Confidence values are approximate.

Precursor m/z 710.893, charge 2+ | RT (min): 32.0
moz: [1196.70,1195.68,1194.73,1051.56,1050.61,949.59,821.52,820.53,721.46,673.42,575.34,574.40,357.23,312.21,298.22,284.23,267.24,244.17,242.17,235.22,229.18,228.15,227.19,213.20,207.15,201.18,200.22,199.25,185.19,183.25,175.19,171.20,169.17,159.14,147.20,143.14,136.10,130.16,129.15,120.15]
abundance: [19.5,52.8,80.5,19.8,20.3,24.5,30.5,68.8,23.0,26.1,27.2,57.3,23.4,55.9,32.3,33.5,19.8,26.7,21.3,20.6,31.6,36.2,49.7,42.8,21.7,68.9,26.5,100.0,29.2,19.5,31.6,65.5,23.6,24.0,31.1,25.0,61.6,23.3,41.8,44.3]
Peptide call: ILGSTEFVGTQIR [confident, 99%]
Modifications: none | Monoisotopic mass: 1419.7722 Da | Cleavages seen: 8 of 12 | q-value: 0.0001 | From protein: Transcription initiation factor TFIID subunit 4 isoform X1 (408923, A0A7M7IIC7) | Residues: 694-706 | Measured neutral mass: 1419.771 Da
Interpreted peaks:
ion	m/z
imm F	120.15
y1	175.19
a2	199.25
b2	227.19
b3-NH3	267.24
b3	284.23
y5	574.40
y5 isotope	575.34
y6	673.42
y7	820.53
y7 isotope	821.52
y8	949.59
y9	1050.61
y11	1194.73
y11 isotope	1195.68

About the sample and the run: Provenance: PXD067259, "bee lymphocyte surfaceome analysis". The analysed material came from Apis mellifera. Recorded for this sample: material: hemocytes; extract: cell-surface tryptic shaving peptides. Proteins were subjected to digestion with trypsin. Mass spectrometer: Orbitrap Exploris 240. Fragmentation method: HCD. Low-resolution MS/MS; allow 0.5 m/z on fragment masses.